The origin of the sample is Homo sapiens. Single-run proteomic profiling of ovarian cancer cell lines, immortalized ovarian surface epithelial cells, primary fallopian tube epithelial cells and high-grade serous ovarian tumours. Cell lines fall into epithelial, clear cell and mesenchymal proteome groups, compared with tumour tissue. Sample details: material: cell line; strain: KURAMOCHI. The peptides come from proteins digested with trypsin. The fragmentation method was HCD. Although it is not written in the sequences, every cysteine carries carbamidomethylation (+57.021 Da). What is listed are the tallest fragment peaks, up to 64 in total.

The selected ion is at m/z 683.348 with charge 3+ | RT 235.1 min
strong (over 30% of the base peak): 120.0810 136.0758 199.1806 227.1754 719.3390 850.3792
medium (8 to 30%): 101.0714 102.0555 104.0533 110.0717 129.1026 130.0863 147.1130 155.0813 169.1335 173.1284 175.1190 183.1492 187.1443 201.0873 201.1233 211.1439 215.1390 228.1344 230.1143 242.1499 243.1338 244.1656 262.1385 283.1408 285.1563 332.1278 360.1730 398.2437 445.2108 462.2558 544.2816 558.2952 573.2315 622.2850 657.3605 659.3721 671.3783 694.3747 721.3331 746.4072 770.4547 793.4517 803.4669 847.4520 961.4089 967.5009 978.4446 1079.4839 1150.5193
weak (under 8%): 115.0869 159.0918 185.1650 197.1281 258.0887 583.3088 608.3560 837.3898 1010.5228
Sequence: LLAEMLVQATQMPCSLDK - 0.99
Elemental formula: C87H150N22O28S3
Theoretical neutral mass: 2047.0152 Da
Bonds covered: 13 of 17
Annotated peaks: imm Q = 101.0714 | imm E = 102.0555 | imm M = 104.0533 | y1-H2O = 129.1026 | y1-NH3 = 130.0863 | y1 = 147.1130 | internal-SL-CO = 173.1284 | a2 = 199.1806 | internal-AE = 201.0873 | internal-SL = 201.1233 | b2 = 227.1754 | internal-VQ = 228.1344 | internal-TQ = 230.1143 | internal-PC = 258.0887 | y2 = 262.1385 | internal-AEM = 332.1278 | y6^2 = 360.1730 | internal-LAEM = 445.2108 | y4 = 462.2558 | b5 = 558.2952 | internal-PCSLD = 573.2315 | y5 = 622.2850 | b6 = 671.3783 | y6 = 719.3390 | b7 = 770.4547 | y7 = 850.3792 | y8-NH3 = 961.4089 | y8 = 978.4446 | y9 = 1079.4839 | y10 = 1150.5193
Apparently also in the isolation window: PLPSDIAVIMYTSGSTGLPK (3+), giving b2 = 211.1439 | y2 = 244.1656 | y7 = 659.3721 | b7 = 694.3747 | y8 = 746.4072 | y9 = 847.4520